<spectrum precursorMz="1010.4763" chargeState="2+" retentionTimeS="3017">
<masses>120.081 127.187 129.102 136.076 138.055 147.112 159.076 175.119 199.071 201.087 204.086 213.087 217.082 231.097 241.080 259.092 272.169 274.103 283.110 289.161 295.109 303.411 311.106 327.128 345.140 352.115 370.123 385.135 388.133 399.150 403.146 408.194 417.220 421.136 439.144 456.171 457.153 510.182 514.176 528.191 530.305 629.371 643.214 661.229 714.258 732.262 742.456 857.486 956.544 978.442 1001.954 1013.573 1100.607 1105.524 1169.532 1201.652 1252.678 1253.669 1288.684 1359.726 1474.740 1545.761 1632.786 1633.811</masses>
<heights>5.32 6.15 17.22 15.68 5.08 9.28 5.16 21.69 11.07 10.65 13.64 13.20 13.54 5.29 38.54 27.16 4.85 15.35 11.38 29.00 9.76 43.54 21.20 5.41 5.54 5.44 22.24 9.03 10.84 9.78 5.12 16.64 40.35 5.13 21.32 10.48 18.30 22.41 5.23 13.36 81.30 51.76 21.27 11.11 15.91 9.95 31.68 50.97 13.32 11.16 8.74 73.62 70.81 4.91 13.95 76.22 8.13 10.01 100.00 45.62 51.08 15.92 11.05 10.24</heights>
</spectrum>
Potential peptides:
* EEESADASTSGVDIVLQNR - almost certain, 99%
Modifications: none
Calculated monoisotopic mass: 2018.9393 Da
Precursor mass error: -0.6 ppm
Bonds covered: 16 of 18
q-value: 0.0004
Cleavage: one end was not made by the enzyme
Order taken from the database: S4-A5
Fragment ions:
| m/z | ion |
|---|---|
| 159.076 | int(SA) |
| 175.119 | y1 |
| 199.071 | int(ES-H2O) |
| 217.082 | int(ES) |
| 231.097 | a2 |
| 241.080 | b2-H2O |
| 259.092 | b2 |
| 274.103 | int(SAD) |
| 289.161 | y2 |
| 345.140 | int(SADA) |
| 370.123 | b3-H2O |
| 388.133 | b3 |
| 403.146 | int(ESAD) |
| 417.220 | y3 |
| 457.153 | b4-H2O |
| 528.191 | b5-H2O |
| 530.305 | y4 |
| 629.371 | y5 |
| 643.214 | b6-H2O |
| 661.229 | b6 |
| 714.258 | b7-H2O |
| 732.262 | b7 |
| 742.456 | y6 |
| 857.486 | y7 |
| 956.544 | y8 |
| 1001.954 | parent-NH3++ |
| 1013.573 | y9 |
| 1100.607 | y10 |
| 1201.652 | y11 |
| 1288.684 | y12 |
| 1359.726 | y13 |
| 1474.740 | y14 |

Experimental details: Protein digestion was performed with trypsin. Fragmentation mode: HCD.